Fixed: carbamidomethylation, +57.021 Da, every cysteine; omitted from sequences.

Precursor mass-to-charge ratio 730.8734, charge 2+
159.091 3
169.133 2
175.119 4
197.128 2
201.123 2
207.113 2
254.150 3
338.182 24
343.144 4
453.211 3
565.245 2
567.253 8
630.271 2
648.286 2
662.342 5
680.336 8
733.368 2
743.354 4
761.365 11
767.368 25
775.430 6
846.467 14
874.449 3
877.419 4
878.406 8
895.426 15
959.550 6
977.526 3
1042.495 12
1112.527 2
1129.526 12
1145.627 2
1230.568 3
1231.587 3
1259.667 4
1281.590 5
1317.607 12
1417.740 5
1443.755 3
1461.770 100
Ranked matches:
- EADWLALSSEIAR, 90%
Modified residues: none
Theoretical neutral mass: 1459.7307 Da
Intensity explained: 12%
From protein: RIB43A-like with coiled-coils protein 2 (g.22083, A0A1B6F0L8)
Position in protein: 68-80
Precursor neutral mass: 1459.732 Da
Assigned peaks:
159.091 → immonium W
175.119 → y1
662.342 → y6
775.430 → y7
846.467 → y8
959.550 → y9
1145.627 → y10
Further peaks fit a co-eluting peptide: LSCFGPVISTSFQSINDYR, 3+, precursor 731.02. Ions: b2 201.123, y2 338.182, y3 453.211, b5 565.245, y4 567.253, y5 680.336, b7 761.365, y6 767.368, b8 874.449, y7 895.426, y8 1042.495, y9 1129.526, y10 1230.568, y11 1317.607

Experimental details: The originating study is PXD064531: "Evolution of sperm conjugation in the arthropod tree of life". Conditions of this sample: organism: Cuerna striata; material: spermatostyles (pooled from several males); extract: SDS-PAGE gel slice, in-gel tryptic digest; fraction: gel slice 2. Protein cleavage by trypsin. Note that the instrument was Orbitrap Fusion Lumos.